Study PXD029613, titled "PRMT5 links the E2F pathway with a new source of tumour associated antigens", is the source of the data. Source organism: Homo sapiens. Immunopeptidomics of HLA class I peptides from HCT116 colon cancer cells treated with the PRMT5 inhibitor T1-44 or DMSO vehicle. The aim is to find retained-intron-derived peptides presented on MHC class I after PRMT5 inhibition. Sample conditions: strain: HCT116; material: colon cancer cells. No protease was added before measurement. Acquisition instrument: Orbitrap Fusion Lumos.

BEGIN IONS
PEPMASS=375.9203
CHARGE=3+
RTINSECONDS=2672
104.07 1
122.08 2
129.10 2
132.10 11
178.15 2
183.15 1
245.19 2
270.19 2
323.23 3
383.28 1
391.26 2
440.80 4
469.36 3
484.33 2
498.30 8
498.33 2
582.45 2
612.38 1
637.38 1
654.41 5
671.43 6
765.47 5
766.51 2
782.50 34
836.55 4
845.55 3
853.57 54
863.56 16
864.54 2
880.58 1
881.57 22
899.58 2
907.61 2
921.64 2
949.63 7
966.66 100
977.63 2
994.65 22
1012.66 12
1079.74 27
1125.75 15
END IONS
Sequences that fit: {"RLLDRKVLL": "firm"}
Modified residues: none | Precursor error: -0.3 ppm | Share of listed intensity explained: 76% | Backbone bonds with an ion: 7 of 8 | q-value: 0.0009 | Taxon: Homo sapiens | Observed mass: 1124.739 Da | Residues the ladder does not order: R1-L2
Labelled peaks: a8 at 966.66, a7 at 853.57, b6 at 782.50, b8 at 994.65, b7 at 881.57, b7-H2O at 863.56, parent at 1125.75, y1 at 132.10, b4 at 498.30, b5 at 654.41, b6-NH3 at 765.47, y2 at 245.19, b2 at 270.19, b8-NH3 at 977.63, b7-NH3 at 864.54, b5-NH3 at 637.38, b3 at 383.28